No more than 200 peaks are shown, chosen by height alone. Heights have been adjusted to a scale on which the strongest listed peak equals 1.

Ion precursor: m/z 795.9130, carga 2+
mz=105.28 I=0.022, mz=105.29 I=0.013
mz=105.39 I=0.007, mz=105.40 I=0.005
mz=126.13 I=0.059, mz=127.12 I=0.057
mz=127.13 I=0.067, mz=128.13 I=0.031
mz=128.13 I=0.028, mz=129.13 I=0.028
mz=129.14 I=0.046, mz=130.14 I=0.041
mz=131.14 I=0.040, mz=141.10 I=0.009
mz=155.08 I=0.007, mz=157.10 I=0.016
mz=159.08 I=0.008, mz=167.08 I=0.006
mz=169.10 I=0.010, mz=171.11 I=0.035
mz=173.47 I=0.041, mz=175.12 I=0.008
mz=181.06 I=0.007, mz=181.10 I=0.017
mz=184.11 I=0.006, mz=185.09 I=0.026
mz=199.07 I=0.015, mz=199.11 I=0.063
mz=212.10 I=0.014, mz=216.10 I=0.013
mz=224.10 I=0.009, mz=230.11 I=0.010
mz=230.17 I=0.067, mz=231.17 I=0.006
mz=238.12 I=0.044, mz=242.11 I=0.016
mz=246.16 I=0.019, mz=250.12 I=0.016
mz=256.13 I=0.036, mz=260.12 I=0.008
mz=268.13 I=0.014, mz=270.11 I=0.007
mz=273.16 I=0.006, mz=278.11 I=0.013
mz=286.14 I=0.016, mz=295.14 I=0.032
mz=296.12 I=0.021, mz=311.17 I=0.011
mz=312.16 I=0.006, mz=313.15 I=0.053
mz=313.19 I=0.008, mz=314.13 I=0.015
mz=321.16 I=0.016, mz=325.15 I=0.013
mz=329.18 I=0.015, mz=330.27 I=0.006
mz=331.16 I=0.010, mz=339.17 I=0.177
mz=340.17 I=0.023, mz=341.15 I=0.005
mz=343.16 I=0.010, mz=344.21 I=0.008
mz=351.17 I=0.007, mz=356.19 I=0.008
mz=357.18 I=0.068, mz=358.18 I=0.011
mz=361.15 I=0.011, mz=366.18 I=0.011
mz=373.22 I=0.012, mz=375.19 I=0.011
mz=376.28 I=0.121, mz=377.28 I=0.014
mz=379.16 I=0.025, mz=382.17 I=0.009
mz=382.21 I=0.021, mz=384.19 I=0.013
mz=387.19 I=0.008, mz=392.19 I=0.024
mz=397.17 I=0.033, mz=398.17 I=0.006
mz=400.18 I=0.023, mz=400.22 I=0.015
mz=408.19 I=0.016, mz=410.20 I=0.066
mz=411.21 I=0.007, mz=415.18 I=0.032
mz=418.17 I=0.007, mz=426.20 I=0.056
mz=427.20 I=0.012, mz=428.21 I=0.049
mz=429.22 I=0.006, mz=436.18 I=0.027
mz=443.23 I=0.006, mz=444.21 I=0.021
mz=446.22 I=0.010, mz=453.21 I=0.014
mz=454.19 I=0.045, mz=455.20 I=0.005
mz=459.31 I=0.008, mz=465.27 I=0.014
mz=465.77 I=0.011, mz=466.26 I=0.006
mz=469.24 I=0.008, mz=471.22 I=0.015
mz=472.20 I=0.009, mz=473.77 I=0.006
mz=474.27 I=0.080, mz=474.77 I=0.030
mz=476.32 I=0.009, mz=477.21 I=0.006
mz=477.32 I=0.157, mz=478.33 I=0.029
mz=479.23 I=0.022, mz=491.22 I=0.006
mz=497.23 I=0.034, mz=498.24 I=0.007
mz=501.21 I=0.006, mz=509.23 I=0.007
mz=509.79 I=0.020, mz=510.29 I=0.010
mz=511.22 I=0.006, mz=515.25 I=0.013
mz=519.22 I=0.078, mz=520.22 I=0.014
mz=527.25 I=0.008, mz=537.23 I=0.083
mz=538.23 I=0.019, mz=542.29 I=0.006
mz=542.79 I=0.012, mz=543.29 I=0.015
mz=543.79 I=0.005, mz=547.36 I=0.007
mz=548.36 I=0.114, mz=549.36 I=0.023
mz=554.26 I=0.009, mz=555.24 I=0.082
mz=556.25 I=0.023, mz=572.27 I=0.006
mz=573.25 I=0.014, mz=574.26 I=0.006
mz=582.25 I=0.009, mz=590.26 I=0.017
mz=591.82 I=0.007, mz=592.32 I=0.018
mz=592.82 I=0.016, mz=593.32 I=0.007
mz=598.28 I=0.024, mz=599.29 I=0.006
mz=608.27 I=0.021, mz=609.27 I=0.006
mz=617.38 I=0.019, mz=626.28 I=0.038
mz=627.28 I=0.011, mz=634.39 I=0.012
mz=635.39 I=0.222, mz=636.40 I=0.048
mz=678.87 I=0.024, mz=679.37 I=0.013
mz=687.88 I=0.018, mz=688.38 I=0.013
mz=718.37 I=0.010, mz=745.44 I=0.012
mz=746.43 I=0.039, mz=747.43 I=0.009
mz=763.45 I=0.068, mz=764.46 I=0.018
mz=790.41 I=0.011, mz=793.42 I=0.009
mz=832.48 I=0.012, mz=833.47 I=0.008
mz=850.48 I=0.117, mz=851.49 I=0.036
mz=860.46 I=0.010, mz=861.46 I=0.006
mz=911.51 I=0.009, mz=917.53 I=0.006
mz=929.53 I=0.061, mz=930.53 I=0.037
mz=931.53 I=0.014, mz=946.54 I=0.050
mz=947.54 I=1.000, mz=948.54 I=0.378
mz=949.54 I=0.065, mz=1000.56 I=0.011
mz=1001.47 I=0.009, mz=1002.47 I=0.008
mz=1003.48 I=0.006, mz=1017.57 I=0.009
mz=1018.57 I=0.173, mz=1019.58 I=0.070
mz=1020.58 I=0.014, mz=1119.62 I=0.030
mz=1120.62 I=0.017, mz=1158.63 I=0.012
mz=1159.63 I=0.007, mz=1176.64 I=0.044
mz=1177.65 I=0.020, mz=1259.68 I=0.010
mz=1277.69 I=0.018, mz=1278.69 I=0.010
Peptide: (ac)-SSPTGTAPSQSATK(tmt)
Confidence: 99%
Calculated monoisotopic mass: 1589.8100 Da; Precursor mass error: +0.9 ppm; Bonds covered: 12 of 13; Protein match: choline-phosphate cytidylyltransferase (CTHT_0045960, G0S9I0); Location: 2-15; Order taken from the database: S1-S2
What each peak is:
  376.28 y1
  477.32 y2
  548.36 y3
  635.39 y4
  763.45 y5
  850.48 y6
  947.54 y7
  474.27 y7(2+)
  1018.57 y8
  509.79 y8(2+)
  1119.62 y9
  1176.64 y10
  1277.69 y11
  687.88 y12(2+)
  314.13 b3
  415.18 b4
  472.20 b5
  573.25 b6
  459.31 y2-H2O
  617.38 y4-H2O
  745.44 y5-H2O
  746.43 y5-NH3
  832.48 y6-H2O
  929.53 y7-H2O
  465.27 y7-H2O(2+)
  1000.56 y8-H2O
  1158.63 y10-H2O
  1259.68 y11-H2O
  678.87 y12-H2O(2+)
  199.07 b2-H2O
  296.12 b3-H2O
  397.17 b4-H2O
  454.19 b5-H2O
  555.24 b6-H2O
  626.28 b7-H2O
  286.14 a3
  387.19 a4
  444.21 a5
  141.10 int. AP-CO
  157.10 int. SP-CO
  159.08 int. TG
  167.08 int. SP-H2O
  169.10 int. AP
  171.11 int. PT-CO
  181.10 int. PT-H2O
  185.09 int. SP
  199.11 int. PT
  212.10 int. GTA-H2O
  216.10 int. SQ
  230.11 int. GTA
  238.12 int. PTG-H2O
  242.11 int. TGT-H2O
  256.13 int. PTG
  260.12 int. TGT
  295.14 int. PSQ-H2O
  313.15 int. PSQ
  331.16 int. TGTA
  343.16 int. SPTG
  357.18 int. PTGT
  384.19 int. APSQ
  400.18 int. PSQS
  428.21 int. PTGTA
  471.22 int. PSQSA
  572.27 int. PSQSAT
  230.17 whole tag
  126.13 tag reporter
  127.12 tag reporter
  127.13 tag reporter
  128.13 tag reporter
  128.13 tag reporter
  129.13 tag reporter
  129.14 tag reporter
  130.14 tag reporter
  131.14 tag reporter
  231.17 whole tag M+1
  358.18 int. PTGT M+1
  377.28 y1 M+1
  398.17 b4-H2O M+1
  429.22 int. PTGTA M+1
  455.20 b5-H2O M+1
  465.77 y7-H2O(2+) M+1
  474.77 y7(2+) M+1
  478.33 y2 M+1
  510.29 y8(2+) M+1
  549.36 y3 M+1
  556.25 b6-H2O M+1
  574.26 b6 M+1
  627.28 b7-H2O M+1
  636.40 y4 M+1
  679.37 y12-H2O(2+) M+1
  688.38 y12(2+) M+1
  747.43 y5-NH3 M+1
  764.46 y5 M+1
  851.49 y6 M+1
  930.53 y7-H2O M+1
  931.53 y7-H2O M+2
  948.54 y7 M+1
  949.54 y7 M+2
  1019.58 y8 M+1
  1020.58 y8 M+2
  1120.62 y9 M+1
  1177.65 y10 M+1
  1278.69 y11 M+1

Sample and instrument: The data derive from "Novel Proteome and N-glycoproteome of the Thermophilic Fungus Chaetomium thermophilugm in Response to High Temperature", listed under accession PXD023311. Species sampled: Thermochaetoides thermophila. Sample details: strain: CGMCC 3.17990; material: mycelium; medium: CCM medium; time: 3 days growth; temperature: 30, 50 and 55 °C mixed in one TMT set; fraction: 4. Enzyme used for proteolysis: trypsin. The spectra come from Q Exactive Plus, and fragmentation was by HCD.